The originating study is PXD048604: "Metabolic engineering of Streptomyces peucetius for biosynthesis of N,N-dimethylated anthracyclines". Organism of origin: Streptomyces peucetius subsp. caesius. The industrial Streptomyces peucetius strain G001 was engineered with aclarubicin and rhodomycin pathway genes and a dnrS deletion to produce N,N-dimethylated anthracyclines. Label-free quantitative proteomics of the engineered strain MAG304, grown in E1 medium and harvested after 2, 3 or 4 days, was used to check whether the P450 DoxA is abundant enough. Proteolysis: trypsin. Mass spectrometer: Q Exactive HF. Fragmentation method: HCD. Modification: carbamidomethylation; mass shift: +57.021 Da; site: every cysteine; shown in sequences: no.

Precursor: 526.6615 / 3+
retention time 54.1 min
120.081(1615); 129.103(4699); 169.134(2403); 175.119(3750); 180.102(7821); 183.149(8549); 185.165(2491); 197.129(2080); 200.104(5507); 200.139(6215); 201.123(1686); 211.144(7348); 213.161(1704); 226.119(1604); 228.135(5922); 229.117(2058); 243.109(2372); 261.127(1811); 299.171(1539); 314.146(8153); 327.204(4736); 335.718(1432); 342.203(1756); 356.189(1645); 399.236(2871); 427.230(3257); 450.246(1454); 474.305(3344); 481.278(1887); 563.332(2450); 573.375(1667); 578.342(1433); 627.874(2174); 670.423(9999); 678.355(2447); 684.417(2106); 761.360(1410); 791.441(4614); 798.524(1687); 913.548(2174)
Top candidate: LPLVELDKPVSVLR
Reliability: 99%
Modifications: none
Chemical formula: C73H128N18O20
Backbone bonds with an ion: 9 of 13
Source protein: Class I SAM-dependent RNA methyltransferase (OGH68_28060, A0ABY6IFI4)
Position in protein: 223-236
Species: Streptomyces peucetius
Order not shown by the fragments: L1-P2, E5-L6, S11-L13
Peak labels: 175.119 -> y1; 474.305 -> y4; 573.375 -> y5; 670.423 -> y6; 335.718 -> y6^2+; 798.524 -> y7; 913.548 -> y8; 578.342 -> y10^2+; 627.874 -> y11^2+; 684.417 -> y12^2+; 211.144 -> b2; 327.204 -> y6-17^2+; 183.149 -> a2; 342.203 -> LVE internal